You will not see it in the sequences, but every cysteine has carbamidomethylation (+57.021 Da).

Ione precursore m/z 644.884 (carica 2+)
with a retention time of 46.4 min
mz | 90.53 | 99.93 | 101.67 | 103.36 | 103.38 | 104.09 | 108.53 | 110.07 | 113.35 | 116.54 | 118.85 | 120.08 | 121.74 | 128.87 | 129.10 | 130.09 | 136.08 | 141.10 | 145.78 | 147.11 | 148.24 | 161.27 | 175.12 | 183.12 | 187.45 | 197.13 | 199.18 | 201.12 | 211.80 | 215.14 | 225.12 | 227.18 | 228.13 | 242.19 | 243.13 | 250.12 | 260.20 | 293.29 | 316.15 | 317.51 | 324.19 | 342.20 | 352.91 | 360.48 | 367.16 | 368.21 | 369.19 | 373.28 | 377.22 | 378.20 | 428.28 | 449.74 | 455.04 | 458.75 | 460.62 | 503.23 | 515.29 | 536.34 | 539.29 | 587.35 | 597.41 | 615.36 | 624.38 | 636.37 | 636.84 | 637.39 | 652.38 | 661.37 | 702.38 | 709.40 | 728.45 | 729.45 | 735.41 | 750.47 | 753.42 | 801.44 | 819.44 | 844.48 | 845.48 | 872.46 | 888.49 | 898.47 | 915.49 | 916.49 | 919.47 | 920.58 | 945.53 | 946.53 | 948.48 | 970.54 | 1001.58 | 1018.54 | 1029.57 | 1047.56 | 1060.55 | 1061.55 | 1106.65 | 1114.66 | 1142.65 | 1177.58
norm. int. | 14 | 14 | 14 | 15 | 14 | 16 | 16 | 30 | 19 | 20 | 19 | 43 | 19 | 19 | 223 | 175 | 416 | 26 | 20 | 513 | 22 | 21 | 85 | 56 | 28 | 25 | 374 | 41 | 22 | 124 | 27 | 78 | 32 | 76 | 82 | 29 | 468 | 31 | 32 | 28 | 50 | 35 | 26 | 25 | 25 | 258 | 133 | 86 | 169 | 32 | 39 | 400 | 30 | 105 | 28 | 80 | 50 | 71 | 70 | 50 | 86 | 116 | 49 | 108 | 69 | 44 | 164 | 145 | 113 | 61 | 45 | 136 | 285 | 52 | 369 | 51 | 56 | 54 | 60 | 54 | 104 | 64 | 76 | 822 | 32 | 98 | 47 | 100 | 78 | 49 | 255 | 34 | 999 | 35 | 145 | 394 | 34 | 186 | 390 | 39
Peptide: [Delta:H(2)C(2)]-RADAVITYLIK
How sure: 55%
Not ruled out: nothing close
Assignments: [(1029.57, "b9"), (916.49, "b8"), (147.11, "y1"), (260.20, "y2"), (136.08, "imm. Y"), (449.74, "b8-H2O++"), (1142.65, "b10"), (199.18, "internal LI-CO"), (753.42, "b7"), (735.41, "b7-H2O"), (368.21, "b7-H2O++"), (1001.58, "a9"), (129.10, "y1-H2O"), (1114.66, "a10"), (130.09, "y1-NH3"), (377.22, "b7++"), (652.38, "b6"), (369.19, "b3"), (215.14, "internal IT"), (636.37, "precursor-NH3++"), (458.75, "b8++"), (888.49, "a8"), (920.58, "y8"), (373.28, "y3"), (227.18, "internal LI"), (242.19, "y2-H2O"), (536.34, "y4"), (539.29, "b5"), (898.47, "b8-H2O"), (183.12, "b1"), (750.47, "y6"), (515.29, "b9++"), (624.38, "a6"), (637.39, "y5"), (1106.65, "y10"), (378.20, "internal ITY"), (197.13, "internal IT-H2O")]

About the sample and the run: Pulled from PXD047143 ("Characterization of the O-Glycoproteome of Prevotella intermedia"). Organism of origin: Prevotella intermedia ATCC 25611 = DSM 20706. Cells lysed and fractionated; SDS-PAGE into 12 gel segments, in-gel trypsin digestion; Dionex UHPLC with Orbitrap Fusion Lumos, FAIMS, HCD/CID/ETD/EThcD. Conditions of this sample: strain: ATCC 25611. Proteolysis was carried out with trypsin. Mass spectrometer: Orbitrap Fusion Lumos.